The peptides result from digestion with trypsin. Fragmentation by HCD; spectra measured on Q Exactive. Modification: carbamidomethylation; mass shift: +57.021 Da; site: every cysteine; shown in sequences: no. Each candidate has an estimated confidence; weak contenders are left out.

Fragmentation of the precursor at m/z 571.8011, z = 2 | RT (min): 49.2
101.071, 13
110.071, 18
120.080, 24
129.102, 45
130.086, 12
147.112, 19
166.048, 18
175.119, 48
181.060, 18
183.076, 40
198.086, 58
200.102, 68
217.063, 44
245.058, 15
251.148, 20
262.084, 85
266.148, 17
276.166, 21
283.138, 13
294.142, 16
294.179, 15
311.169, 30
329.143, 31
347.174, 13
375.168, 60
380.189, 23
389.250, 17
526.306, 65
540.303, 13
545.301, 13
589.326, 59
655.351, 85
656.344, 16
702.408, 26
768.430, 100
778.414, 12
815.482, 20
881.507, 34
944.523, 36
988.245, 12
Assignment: M[Oxidation]NIIEHLTR
Certainty: confident
Mods: oxidation on M1; Calculated monoisotopic mass: 1141.5914 Da; Measured neutral mass: 1141.588 Da; Order not fixed by the main ion series: M1-N2
Peaks accounted for: immonium H = 110.071, y1 = 175.119, b2-CH4SO = 198.086, b2-NH3 = 245.058, int(HL) = 251.148, b2 = 262.084, y2 = 276.166, b3-CH4SO = 311.169, a3 = 347.174, b3 = 375.168, int(IEH) = 380.189, y3 = 389.250, y4 = 526.306, y5 = 655.351, y6 = 768.430, y7 = 881.507